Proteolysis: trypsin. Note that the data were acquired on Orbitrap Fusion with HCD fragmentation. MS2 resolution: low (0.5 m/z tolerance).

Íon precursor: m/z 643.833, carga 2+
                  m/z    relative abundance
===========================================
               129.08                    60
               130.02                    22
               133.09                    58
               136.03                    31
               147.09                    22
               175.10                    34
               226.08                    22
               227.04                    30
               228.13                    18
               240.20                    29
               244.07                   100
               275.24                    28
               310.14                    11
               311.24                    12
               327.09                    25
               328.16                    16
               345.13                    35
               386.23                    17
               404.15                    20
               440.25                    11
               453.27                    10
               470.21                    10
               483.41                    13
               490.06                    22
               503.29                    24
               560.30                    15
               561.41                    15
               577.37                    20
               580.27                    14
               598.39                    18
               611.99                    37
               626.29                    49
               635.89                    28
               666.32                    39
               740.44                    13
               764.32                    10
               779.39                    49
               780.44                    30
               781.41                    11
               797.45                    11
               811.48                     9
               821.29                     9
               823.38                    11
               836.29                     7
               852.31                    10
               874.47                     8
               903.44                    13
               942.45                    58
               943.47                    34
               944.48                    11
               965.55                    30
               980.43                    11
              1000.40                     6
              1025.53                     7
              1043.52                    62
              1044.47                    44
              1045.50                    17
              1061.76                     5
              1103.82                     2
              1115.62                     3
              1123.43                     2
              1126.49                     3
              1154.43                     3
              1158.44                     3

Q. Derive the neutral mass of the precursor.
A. It is 1285.651 Da, since (m/z − 1.00728) × 2 gives that value.

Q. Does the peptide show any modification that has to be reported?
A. Modifications to report: none.

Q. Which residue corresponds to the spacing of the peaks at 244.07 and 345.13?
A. The match is threonine (T): gap 101.06, residue mass 101.05.

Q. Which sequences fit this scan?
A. DQTYLYVEKK - high

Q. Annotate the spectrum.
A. 129.08 y(1)-H2O+, 136.03 imm(Y), 147.09 y(1)+, 226.08 b(2)-H2O+, 227.04 b(2)-NH3+, 244.07 b(2)+, 275.24 y(2)+, 327.09 b(3)-H2O+, 345.13 b(3)+, 386.23 y(3)-H2O+, 404.15 y(3)+, 503.29 y(4)+, 666.32 y(5)+, 779.39 y(6)+, 780.44 y(6)+ iso1, 942.45 y(7)+, 943.47 y(7)+ iso1, 1025.53 y(8)-H2O+, 1043.52 y(8)+, 1044.47 y(8)+ iso1, 1123.43 b(9)-NH3+